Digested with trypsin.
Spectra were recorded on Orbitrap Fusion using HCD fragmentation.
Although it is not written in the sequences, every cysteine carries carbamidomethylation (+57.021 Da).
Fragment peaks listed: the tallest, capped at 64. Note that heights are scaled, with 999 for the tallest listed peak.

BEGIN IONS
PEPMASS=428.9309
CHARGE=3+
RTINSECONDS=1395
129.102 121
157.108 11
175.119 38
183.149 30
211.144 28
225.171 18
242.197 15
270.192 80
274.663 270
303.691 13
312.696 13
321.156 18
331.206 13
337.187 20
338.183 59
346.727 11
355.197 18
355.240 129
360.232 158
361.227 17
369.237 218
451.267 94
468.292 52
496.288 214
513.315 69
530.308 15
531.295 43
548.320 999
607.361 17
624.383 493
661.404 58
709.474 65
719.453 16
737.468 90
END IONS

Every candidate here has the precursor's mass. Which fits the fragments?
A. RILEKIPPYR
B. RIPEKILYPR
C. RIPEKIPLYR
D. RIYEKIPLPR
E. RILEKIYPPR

C, RIPEKIPLYR.

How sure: near certain, 99%
Ions assigned: {"175.12": "y1", "338.18": "y2", "451.27": "y3", "548.32": "y4", "274.66": "y4(2+)", "661.40": "y5", "331.21": "y5(2+)", "270.19": "b2", "496.29": "b4", "624.38": "b5", "312.70": "b5(2+)", "737.47": "b6", "369.24": "b6(2+)", "157.11": "y1-H2O", "321.16": "y2-NH3", "530.31": "y4-H2O", "531.30": "y4-NH3", "607.36": "b5-NH3", "303.69": "b5-H2O(2+)", "719.45": "b6-H2O", "360.23": "b6-H2O(2+)", "242.20": "a2", "468.29": "a4", "709.47": "a6", "183.15": "int. IP-CO", "211.14": "int. IP", "337.19": "int. PEK-H2O", "355.20": "int. PEK"}